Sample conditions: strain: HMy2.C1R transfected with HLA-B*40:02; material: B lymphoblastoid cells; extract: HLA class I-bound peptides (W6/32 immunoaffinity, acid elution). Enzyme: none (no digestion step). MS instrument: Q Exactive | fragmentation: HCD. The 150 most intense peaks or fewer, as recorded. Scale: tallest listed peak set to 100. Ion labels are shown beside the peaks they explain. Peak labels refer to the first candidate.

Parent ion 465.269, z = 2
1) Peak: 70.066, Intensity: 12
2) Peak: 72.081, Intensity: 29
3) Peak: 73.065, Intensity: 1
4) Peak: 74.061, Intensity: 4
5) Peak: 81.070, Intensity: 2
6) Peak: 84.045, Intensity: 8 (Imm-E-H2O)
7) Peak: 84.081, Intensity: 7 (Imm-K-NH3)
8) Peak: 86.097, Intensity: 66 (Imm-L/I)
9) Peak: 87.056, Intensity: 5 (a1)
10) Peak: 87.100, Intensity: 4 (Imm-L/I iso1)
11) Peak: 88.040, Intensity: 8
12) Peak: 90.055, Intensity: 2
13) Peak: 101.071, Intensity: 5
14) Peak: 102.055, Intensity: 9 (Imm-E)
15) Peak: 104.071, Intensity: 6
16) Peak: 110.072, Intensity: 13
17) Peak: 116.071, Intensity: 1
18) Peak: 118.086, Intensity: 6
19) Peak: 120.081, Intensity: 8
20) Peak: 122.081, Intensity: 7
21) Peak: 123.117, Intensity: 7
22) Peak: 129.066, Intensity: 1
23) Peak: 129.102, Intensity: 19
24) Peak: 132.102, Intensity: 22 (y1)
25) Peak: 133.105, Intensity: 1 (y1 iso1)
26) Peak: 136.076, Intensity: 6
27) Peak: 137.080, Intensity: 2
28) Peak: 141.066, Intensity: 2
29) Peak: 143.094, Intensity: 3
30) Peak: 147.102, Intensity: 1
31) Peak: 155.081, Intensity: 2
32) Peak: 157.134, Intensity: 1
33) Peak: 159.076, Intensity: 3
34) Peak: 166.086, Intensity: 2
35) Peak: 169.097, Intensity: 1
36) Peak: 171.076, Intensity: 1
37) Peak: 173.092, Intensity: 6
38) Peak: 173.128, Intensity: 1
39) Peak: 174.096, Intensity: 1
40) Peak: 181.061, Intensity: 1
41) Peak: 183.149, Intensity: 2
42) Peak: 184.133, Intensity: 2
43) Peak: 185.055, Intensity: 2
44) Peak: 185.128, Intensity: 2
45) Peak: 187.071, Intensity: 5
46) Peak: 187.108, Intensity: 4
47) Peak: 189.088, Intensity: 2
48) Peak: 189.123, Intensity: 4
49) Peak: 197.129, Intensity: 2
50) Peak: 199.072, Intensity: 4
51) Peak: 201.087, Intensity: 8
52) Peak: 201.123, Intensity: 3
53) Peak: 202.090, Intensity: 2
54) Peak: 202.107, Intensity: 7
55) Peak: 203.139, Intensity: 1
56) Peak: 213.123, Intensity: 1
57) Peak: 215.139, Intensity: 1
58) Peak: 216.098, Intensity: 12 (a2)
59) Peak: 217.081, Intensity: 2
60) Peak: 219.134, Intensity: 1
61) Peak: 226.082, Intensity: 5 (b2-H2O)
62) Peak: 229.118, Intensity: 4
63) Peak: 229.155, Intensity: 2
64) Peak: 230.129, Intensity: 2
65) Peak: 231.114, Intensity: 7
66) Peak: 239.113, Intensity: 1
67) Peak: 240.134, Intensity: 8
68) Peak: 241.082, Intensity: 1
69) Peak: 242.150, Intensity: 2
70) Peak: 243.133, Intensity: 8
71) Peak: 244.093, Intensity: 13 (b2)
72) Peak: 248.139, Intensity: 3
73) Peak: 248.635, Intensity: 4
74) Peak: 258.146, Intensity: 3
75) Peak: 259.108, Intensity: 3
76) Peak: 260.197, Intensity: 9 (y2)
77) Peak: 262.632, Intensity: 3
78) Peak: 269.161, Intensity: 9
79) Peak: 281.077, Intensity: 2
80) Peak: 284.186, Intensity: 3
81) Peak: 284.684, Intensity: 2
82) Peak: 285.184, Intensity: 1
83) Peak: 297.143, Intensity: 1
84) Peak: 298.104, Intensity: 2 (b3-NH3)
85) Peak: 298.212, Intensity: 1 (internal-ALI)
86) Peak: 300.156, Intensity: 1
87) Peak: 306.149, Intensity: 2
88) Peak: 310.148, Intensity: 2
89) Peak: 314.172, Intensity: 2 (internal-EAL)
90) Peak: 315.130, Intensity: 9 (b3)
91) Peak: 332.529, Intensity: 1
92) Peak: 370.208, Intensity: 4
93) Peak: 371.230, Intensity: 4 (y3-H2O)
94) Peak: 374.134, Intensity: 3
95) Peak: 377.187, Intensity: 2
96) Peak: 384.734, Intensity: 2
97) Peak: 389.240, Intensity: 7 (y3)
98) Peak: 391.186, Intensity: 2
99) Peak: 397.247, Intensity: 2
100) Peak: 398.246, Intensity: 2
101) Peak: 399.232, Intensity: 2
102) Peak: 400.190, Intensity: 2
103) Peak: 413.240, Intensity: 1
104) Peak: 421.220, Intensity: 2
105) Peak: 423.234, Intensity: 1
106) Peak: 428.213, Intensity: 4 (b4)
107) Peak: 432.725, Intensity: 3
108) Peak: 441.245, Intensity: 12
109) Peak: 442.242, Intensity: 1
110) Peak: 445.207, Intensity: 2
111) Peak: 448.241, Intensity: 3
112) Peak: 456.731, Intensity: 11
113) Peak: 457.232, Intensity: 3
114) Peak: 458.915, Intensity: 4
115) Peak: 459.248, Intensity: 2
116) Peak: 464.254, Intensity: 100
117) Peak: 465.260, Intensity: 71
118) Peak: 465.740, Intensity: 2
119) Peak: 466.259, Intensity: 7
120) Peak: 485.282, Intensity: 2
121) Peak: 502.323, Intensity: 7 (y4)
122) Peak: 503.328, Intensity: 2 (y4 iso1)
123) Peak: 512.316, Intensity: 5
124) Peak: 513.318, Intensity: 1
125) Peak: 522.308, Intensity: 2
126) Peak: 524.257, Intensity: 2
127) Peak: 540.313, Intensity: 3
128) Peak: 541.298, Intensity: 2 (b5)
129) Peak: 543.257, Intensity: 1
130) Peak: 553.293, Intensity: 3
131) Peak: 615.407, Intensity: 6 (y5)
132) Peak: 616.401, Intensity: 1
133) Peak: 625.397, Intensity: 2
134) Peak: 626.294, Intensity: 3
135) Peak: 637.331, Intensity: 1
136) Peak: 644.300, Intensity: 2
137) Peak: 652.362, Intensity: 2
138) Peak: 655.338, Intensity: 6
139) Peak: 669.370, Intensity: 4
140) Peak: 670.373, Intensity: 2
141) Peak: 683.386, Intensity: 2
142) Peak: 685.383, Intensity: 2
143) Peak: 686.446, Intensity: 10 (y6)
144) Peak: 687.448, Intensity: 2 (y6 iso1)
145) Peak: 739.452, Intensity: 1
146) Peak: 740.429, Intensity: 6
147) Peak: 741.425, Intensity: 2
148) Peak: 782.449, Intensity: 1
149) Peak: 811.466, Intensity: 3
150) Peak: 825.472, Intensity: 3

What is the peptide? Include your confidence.
NEALIEKL
Match confidence: 90%
Competing matches: NEAILKEI - 5%
The evidence is split between these peptides.

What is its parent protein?
Signal recognition particle subunit SRP54 (SRP54, P61011), residues 315 to 322.